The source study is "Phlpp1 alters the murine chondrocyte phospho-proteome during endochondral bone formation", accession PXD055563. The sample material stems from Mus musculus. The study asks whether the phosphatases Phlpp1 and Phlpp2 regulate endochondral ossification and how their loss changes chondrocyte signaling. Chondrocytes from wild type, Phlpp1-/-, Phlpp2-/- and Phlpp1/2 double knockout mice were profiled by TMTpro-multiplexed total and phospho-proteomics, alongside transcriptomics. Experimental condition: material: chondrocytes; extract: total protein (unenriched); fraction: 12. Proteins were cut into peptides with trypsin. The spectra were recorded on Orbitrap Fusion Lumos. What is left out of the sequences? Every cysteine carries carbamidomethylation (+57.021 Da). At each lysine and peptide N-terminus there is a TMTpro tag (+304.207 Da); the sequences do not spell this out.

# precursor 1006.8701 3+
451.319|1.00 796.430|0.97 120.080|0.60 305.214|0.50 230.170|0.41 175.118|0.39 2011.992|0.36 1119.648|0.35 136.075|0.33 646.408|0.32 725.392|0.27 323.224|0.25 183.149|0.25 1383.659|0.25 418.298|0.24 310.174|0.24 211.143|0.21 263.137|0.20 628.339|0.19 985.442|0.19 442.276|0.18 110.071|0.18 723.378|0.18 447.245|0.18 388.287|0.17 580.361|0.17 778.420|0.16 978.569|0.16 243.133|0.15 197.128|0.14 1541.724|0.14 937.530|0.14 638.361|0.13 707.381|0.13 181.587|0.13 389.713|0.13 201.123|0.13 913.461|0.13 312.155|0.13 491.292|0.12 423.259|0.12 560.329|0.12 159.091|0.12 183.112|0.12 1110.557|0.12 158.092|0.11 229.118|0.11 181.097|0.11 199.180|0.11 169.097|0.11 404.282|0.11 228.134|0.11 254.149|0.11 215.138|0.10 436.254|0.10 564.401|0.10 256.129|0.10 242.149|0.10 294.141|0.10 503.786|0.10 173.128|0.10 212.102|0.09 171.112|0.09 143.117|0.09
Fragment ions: {"y1": 451.319, "y2": 580.361, "y7": 1110.557, "b1": 491.292, "b2": 638.361, "b3": 725.392, "b4": 796.430, "b7": 1119.648, "y4-NH3(2+)": 389.713, "b3-H2O": 707.381, "b4-H2O": 778.420, "internal SAP": 256.129, "imm. F": 120.080, "imm. W": 159.091, "whole tag": 305.214}
What it could be:
1. WFSAPLLLEASEFLAEDSQEK | high
Mods: only the fixed ones; Formula: C127[13C]14H214N26[15N]4O42; Calculated mass: 3017.5883 Da; Mass error: +0.1 ppm; Explained intensity: 37%; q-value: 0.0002; From protein: UDP-glucose:glycoprotein glucosyltransferase 1 (Uggt1, Q6P5E4); Position in protein: 55-75; Protein's organism: Mus musculus; Order not fixed by the main ion series: P5-L7, L8-L14, A15-Q19